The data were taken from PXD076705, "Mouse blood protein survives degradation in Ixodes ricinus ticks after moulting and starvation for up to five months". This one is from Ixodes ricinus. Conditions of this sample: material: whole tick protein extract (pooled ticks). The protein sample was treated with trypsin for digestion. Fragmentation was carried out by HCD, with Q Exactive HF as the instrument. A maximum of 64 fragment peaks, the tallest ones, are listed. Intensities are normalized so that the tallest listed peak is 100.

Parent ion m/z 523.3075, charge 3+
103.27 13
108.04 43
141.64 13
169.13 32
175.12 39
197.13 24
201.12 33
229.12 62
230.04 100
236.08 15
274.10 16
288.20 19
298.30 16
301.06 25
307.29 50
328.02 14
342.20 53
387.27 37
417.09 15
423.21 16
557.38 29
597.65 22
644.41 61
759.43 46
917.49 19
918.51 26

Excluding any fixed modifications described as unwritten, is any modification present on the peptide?
The answer is no.

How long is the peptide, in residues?
15 residues.

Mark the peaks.
169.13 (internal PV-CO); 175.12 (y1+); 197.13 (internal PV); 201.12 (a2+); 229.12 (b2+); 274.10 (internal SAD); 288.20 (y2+); 342.20 (b3+); 387.27 (y3+); 557.38 (y5+); 644.41 (y6+); 759.43 (y7+); 917.49 (y9+)

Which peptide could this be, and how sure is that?
VELLPVSADSGLVLR (confidence 99%)

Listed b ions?
b2 and b3.

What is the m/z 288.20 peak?
mz=288.20; ion=y2+; description=the last 2 residues (LR), charge 1+

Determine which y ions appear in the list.
y1, y2, y3, y5, y6, y7 and y9.

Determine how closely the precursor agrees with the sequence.
That is an error of +1.6 ppm, since the calculated m/z is 523.3066.